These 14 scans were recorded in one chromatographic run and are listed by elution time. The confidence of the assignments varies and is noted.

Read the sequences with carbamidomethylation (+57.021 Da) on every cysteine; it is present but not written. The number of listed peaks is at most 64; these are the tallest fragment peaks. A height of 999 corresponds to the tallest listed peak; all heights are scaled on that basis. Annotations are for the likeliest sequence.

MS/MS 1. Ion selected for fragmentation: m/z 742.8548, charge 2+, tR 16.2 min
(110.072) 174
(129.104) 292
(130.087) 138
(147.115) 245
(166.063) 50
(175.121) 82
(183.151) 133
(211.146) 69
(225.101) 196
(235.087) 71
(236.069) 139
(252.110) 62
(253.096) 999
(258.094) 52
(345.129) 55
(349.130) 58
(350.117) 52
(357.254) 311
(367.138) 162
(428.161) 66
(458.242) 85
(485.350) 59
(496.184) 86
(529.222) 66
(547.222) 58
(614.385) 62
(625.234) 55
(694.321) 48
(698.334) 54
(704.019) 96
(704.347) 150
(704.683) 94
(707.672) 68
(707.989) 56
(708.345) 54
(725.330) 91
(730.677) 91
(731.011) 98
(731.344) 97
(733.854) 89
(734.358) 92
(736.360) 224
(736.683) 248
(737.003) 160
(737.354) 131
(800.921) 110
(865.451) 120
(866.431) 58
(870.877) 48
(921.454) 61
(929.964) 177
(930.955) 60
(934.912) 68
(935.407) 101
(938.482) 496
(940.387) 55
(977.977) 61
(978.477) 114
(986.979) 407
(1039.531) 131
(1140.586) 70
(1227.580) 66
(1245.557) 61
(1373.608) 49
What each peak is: y1 +R at 175.121 | y4 +PAD at 458.242 | y9 at 938.482 | y10 +T at 1039.531 | y11 +T at 1140.586 | b2 +CP at 258.094 | b3 +S at 345.129 | b5 +TT at 547.222 | y7-NH3 at 737.354 | y9-NH3 at 921.454 | b4-H2O at 428.161 | b5-H2O at 529.222 | precursor-H2O++ at 733.854 | precursor-H2O++ 13C at 734.358
Best hit: CPSTTPSPAQPADR (high, 90%)

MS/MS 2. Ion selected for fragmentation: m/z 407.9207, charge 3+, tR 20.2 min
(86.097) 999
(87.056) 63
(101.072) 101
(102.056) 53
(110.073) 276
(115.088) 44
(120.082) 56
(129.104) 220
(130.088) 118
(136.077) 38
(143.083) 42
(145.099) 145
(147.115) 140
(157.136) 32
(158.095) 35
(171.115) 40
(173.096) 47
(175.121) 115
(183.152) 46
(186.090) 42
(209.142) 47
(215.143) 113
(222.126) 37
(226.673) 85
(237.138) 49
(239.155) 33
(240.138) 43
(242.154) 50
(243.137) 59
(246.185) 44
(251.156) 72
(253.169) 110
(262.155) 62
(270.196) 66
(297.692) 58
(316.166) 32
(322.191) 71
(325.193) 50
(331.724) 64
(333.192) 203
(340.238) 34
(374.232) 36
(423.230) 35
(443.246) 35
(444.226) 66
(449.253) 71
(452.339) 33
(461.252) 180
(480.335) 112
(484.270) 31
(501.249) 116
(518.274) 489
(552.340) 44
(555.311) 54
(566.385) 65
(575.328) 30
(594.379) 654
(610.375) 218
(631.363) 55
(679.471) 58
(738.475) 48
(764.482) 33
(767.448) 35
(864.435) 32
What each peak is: y1 +R at 175.121 | y6 at 610.375 | y7 +K at 738.475 | b2 +LE at 243.137 | y1-NH3 at 158.095 | a2 at 215.143 | int AVA at 242.154 | imm. L/I at 86.097 | imm. Q at 101.072 | imm. E at 102.056
Best hit: LEIQKPAVAPR (low, 40%)

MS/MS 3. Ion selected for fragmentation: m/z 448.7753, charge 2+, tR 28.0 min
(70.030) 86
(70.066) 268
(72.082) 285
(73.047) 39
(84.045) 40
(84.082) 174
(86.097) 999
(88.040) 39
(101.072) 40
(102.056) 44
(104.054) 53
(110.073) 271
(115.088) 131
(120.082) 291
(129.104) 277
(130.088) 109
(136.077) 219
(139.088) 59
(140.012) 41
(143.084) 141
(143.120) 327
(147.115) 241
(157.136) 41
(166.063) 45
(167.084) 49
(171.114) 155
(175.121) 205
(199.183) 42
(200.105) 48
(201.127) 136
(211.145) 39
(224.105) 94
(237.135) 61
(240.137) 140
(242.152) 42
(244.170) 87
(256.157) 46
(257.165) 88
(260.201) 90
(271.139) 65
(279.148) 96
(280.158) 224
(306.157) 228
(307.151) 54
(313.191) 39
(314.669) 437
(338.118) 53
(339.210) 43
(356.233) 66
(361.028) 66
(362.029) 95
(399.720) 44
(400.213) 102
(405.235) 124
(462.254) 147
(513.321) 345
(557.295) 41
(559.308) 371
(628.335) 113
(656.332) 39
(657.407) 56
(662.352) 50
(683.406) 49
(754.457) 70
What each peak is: y1 +R at 175.121 | y5 at 513.321 | y5++ at 257.165 | y8 +AGL at 754.457 | b2 +AA at 143.084 | b4 +AG at 271.139 | a2 at 115.088 | int AAG at 200.105 | int AGL at 242.152 | int AAGL at 313.191 | imm. P at 70.066 | imm. L/I at 86.097
Best hit: AAAGLPGLAR (low, 45%)

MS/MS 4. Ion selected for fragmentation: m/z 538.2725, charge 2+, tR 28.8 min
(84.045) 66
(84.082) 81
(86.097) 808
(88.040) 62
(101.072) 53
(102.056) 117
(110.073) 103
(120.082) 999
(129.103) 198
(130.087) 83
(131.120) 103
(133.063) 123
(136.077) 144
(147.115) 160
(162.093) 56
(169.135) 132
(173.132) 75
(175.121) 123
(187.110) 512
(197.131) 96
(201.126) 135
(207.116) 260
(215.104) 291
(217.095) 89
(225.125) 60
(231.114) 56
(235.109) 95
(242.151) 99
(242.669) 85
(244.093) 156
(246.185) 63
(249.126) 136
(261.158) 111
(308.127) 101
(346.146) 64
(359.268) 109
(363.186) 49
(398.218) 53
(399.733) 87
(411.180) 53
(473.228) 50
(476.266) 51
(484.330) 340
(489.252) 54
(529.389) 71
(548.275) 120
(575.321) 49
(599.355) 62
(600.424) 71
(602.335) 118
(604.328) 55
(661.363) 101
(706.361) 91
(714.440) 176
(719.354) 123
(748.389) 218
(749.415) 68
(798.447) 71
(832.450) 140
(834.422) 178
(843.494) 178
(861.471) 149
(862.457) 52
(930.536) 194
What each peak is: y1 +R at 175.121 | y3 +GM at 363.186 | y4 +L at 476.266 | y5 +Q at 604.328 | y6 +D at 719.354 | y7 +L at 832.450 | b2 +DQ at 244.093 | a1 at 88.040 | imm. Q-NH3 at 84.045 | imm. L/I at 86.097 | imm. Q at 101.072
Best hit: DQLDQLGMR (high, 90%)

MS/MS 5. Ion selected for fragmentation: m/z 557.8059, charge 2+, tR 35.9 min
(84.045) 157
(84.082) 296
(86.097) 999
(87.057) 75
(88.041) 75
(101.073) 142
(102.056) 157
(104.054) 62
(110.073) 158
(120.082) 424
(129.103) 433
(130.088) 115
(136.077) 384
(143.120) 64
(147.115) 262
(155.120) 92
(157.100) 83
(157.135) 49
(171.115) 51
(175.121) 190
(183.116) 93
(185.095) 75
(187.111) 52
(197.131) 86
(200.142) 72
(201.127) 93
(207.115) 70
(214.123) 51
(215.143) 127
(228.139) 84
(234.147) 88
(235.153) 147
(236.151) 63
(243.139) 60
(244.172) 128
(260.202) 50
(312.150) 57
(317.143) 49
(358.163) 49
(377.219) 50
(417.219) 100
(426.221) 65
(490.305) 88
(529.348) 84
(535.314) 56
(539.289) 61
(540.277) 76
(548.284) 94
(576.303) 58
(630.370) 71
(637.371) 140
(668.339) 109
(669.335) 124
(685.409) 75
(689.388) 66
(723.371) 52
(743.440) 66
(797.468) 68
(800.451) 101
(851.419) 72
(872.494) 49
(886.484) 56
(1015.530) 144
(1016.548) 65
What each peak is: y1 +R at 175.121 | y3 +TT at 377.219 | y4 +L at 490.305 | y5 +F at 637.371 | y6 +Y at 800.451 | y9 +GGT at 1015.530 | b2 +VG at 157.100 | b3 +G at 214.123 | a2 at 129.103 | imm. L/I at 86.097 | imm. F at 120.082 | imm. Y at 136.077
Best hit: VGGTYFLTTR (high, 90%)

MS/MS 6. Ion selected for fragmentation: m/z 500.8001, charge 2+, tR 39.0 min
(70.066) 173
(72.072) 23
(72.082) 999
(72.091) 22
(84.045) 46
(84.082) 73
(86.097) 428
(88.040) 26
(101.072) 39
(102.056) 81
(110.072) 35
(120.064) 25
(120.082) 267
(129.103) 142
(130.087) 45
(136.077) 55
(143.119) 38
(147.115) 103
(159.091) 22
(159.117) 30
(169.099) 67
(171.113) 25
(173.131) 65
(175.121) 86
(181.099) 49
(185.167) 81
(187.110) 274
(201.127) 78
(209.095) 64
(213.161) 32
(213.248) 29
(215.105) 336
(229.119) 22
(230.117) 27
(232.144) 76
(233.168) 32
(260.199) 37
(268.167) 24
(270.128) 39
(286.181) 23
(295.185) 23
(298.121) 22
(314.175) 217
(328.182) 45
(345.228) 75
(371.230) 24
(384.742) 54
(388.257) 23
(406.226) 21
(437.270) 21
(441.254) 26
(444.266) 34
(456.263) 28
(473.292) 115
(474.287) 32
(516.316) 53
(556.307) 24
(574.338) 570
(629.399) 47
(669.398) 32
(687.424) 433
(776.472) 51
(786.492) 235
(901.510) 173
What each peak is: y1 +R at 175.121 | y2 +G at 232.144 | y3 +I at 345.228 | y4 +Q at 473.292 | y5 +T at 574.338 | y6 +L at 687.424 | y7 +V at 786.492 | b2 +VD at 215.105 | b3 +V at 314.175 | y4-NH3 at 456.263 | y7-H2O++ at 384.742 | a2 at 187.110 | a3 at 286.181 | int IG-CO at 143.119 | int IG at 171.113 | int VL-CO at 185.167 | int VL at 213.161 | int TQ at 230.117 | imm. V at 72.082 | imm. Q-NH3 at 84.045 | imm. L/I at 86.097 | imm. D at 88.040 | imm. Q at 101.072
Best hit: VDVLTQIGR (very high, 99%)

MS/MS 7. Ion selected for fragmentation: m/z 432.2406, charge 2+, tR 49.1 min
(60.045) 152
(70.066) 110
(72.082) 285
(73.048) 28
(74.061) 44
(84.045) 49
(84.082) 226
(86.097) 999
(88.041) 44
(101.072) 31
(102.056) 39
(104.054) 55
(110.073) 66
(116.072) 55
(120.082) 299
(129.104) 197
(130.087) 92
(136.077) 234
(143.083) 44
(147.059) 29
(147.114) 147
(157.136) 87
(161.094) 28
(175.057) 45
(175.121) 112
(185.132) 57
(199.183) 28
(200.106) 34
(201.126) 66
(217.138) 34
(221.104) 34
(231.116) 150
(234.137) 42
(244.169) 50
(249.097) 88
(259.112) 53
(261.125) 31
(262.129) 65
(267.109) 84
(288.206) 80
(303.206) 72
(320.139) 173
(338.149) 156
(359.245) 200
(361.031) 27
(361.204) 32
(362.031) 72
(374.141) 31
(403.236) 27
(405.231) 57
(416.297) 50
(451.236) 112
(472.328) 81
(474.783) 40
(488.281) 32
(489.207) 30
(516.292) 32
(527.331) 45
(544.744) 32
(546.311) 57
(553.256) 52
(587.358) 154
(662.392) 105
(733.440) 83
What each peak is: y1 +R at 175.121 | y2 +L at 288.206 | y3 +A at 359.245 | y4 +L at 472.328 | y5 +D at 587.358 | b2-H2O at 259.112 | b3-H2O at 374.141 | a1 at 102.056 | imm. E-H2O at 84.045 | imm. L/I at 86.097 | imm. D at 88.041 | imm. F at 120.082
Best hit: EFDLALR (high, 85%)

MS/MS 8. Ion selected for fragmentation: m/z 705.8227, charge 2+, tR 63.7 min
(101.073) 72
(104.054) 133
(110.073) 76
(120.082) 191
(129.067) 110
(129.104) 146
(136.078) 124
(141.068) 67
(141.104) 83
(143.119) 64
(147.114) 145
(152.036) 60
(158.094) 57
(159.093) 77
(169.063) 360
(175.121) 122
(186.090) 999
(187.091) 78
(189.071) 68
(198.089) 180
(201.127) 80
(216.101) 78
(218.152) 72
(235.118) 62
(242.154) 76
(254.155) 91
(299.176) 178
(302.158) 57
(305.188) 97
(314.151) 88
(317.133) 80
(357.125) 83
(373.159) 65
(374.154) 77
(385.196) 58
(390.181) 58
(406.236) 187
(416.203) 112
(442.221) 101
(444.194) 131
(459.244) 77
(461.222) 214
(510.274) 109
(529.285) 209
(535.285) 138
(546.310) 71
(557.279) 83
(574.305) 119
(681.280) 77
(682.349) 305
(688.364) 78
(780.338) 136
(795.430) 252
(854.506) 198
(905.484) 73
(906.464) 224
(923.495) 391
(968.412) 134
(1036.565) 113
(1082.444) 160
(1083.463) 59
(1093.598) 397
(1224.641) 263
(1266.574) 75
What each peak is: y1 +R at 175.121 | y5 at 681.280 | y6 +V at 780.338 | y8 +GM at 968.412 | y9 +N at 1082.444 | y11 +AL at 1266.574 | b3 +GSA at 216.101 | y1-NH3 at 158.094 | b3-H2O at 198.089 | imm. M at 104.054
Best hit: GSALNGMVEMMDR (high, 90%)

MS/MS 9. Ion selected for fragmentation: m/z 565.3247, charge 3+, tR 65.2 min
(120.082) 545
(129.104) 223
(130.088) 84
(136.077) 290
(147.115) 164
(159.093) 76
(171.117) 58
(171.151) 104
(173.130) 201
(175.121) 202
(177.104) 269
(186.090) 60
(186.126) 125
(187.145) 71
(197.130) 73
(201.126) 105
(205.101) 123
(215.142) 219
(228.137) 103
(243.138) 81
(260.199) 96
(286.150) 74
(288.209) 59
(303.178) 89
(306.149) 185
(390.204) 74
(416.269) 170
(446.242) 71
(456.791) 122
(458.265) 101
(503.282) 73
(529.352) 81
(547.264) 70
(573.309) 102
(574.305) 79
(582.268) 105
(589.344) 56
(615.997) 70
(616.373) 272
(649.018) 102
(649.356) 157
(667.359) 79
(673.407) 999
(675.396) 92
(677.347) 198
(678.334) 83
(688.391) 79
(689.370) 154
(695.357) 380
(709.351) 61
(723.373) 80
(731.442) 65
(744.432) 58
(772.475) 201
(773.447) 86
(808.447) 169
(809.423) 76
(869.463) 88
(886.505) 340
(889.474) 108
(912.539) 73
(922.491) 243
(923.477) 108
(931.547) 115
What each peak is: y1 +R at 175.121 | y2 +Q at 303.178 | y3 +L at 416.269 | y4 +L at 529.352 | y5 +S at 616.373 | y6 +G at 673.407 | y7 +V at 772.475 | y8 +N at 886.505 | b6 at 582.268 | b7 +L at 695.357 | b8 +I at 808.447 | b9 +N at 922.491 | y2-NH3 at 286.150 | b7-H2O at 677.347 | b7-NH3 at 678.334 | b12-H2O++ at 574.305 | a7 at 667.359
Best hit: VSHNGSLINVGSLLQR (very high, 99%)

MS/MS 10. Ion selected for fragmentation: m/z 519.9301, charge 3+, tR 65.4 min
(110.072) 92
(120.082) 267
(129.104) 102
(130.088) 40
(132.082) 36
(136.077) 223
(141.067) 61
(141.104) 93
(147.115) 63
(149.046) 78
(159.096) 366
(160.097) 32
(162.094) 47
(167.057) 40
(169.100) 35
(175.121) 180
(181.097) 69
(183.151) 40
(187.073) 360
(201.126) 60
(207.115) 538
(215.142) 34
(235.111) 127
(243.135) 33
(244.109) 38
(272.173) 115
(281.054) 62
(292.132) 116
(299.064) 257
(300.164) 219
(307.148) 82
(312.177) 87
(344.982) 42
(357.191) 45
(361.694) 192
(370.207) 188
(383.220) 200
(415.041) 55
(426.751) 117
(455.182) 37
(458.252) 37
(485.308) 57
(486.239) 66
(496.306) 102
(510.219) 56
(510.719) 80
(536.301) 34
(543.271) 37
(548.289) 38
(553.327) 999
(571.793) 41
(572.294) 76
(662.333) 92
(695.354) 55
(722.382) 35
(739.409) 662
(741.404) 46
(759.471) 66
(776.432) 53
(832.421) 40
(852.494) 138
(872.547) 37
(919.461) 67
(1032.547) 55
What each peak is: y1 +K at 147.115 | y2 +C at 307.148 | y4 +LQ at 548.289 | y5 +F at 695.354 | y6 +H at 832.421 | y7 +S at 919.461 | y8 +L at 1032.547 | y10++ +YQ at 662.333 | b2 +SF at 235.111 | y1-H2O at 129.104 | y1-NH3 at 130.088 | y9-H2O++ at 571.793 | y9-NH3++ at 572.294 | a2 at 207.115 | imm. H at 110.072 | imm. F at 120.082 | imm. Y at 136.077
Best hit: SFYQLSHFLQCK (high, 95%)

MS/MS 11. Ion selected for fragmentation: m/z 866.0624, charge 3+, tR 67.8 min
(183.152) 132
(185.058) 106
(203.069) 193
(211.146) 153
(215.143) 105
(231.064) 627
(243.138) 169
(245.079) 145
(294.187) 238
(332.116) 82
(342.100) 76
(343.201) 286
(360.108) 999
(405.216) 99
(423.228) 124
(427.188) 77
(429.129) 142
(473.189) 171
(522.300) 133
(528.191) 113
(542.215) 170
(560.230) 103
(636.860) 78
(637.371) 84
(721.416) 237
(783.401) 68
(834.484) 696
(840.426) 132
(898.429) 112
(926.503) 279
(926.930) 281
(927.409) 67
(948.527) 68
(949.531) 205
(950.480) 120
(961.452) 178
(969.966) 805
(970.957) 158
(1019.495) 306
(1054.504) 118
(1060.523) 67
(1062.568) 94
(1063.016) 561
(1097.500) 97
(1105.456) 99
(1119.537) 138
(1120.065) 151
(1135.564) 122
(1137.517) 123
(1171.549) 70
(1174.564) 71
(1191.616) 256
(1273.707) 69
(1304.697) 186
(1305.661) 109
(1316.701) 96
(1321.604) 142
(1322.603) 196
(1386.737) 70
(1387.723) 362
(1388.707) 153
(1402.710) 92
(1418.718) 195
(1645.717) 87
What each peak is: y9 at 1135.564 | y11 +GI at 1305.661 | y12 +P at 1402.710
Best hit: TCGDIDECQNPGICSQICINLK selected as M+1 (low, 60%)

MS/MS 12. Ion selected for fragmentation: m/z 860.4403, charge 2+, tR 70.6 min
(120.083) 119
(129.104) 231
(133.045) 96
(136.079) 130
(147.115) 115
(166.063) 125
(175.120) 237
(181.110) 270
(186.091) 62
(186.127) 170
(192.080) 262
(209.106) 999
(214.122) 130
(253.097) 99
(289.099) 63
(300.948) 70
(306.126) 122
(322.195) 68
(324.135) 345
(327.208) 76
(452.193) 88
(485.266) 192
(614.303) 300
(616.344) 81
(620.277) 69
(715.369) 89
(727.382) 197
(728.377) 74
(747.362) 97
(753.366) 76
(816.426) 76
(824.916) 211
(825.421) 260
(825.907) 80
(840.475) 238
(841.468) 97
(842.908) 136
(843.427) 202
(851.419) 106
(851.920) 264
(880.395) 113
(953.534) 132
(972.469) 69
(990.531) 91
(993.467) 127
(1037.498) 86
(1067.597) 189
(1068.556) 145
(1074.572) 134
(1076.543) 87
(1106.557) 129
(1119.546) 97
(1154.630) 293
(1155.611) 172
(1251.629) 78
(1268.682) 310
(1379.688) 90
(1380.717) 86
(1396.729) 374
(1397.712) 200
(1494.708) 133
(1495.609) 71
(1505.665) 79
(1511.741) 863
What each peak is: y1 +R at 175.120 | y2 +F at 322.195 | y4 +EY at 614.303 | y5 +I at 727.382 | y6 +L at 840.475 | y7 +L at 953.534 | y8 +N at 1067.597 | y9 +S at 1154.630 | y10 +N at 1268.682 | y11 +Q at 1396.729 | y12 +D at 1511.741 | y13++ +H at 824.916 | b2 +AH at 209.106 | b3 +D at 324.135 | b4 +Q at 452.193 | b8 at 880.395 | b9 +L at 993.467 | b10 +I at 1106.557 | y10-NH3 at 1251.629 | y11-NH3 at 1379.688 | y12-NH3 at 1494.708 | y12-H2O++ at 747.362 | b3-H2O at 306.126 | a2 at 181.110 | precursor-H2O++ at 851.419 | precursor-NH3++ at 851.920 | int HD at 253.097 | imm. F at 120.083 | imm. Y at 136.079 | y13++ 13C at 825.421
Best hit: AHDQNSNLLIEYFR (very high, 99%)

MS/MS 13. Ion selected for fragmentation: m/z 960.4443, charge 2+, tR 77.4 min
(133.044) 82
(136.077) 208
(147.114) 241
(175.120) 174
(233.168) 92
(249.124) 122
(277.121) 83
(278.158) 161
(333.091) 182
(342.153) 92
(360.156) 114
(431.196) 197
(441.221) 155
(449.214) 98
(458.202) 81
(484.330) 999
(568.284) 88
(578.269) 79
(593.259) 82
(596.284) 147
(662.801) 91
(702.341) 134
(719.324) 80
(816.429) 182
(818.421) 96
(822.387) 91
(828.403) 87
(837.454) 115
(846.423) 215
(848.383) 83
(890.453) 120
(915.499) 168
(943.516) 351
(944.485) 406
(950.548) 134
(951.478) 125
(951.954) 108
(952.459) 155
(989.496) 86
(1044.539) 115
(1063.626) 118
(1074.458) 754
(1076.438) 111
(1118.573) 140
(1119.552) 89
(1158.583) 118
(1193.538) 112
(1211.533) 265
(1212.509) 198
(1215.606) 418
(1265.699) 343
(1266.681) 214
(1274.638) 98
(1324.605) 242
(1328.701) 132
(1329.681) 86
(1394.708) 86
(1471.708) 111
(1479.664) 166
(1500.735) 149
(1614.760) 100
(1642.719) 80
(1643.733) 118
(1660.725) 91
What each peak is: y1 +K at 147.114 | y2 +M at 278.158 | y3 +Y at 441.221 | y5 +YD at 719.324 | y8 +PEE at 1074.458 | y9 +H at 1211.533 | y10 +L at 1324.605 | y10++ at 662.801 | y13 +TAF at 1643.733 | y13++ at 822.387 | b2 +EF at 277.121 | b4 +TA at 449.214 | b5 +F at 596.284 | b7 +LH at 846.423 | b12 at 1479.664 | b13 +Y at 1642.719 | b3-H2O at 360.156 | b4-H2O at 431.196 | b5-H2O at 578.269 | b7-H2O at 828.403 | a2 at 249.124 | a5 at 568.284 | imm. Y at 136.077
Best hit: EFTAFLHPEEYDYMK (high, 90%)

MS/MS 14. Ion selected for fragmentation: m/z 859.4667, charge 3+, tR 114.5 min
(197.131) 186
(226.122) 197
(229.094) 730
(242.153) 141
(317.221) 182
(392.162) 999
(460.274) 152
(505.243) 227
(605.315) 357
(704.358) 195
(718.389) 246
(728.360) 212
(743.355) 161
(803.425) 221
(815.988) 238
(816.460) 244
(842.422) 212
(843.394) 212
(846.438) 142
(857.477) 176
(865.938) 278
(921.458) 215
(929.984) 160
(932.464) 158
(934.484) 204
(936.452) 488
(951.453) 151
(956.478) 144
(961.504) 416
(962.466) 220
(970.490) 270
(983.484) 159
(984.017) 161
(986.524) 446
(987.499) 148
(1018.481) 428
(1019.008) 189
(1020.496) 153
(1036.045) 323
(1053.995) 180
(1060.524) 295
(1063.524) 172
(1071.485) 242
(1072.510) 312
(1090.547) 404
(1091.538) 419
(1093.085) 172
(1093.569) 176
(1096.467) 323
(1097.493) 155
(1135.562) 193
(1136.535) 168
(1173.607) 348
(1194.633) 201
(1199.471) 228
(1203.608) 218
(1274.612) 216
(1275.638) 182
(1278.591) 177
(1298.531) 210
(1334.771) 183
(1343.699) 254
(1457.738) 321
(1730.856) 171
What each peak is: y6 at 704.358 | y7 +V at 803.425 | y8 +E at 932.464 | y9 +Q at 1060.524 | y10 +I at 1173.607 | y12 +GL at 1343.699 | y13 +N at 1457.738 | y16++ +SSV at 865.938 | y17++ +Q at 929.984 | y18++ +L at 986.524 | y19++ +V at 1036.045 | b2 +NN at 229.094 | b3 +Y at 392.162 | b4 +I at 505.243 | y17-NH3++ at 921.458
Best hit: NNYIVLQSSVNGLIQEVEDGKQK selected as M+1 (very high, 99%)

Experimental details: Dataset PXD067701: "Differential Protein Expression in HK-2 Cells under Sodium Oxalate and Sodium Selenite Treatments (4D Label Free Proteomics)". Origin (species): Homo sapiens. Recorded for this sample: strain: HK-2; material: cells. Enzyme used for proteolysis: trypsin. Peptides were fragmented with HCD and the spectra were recorded on Q Exactive.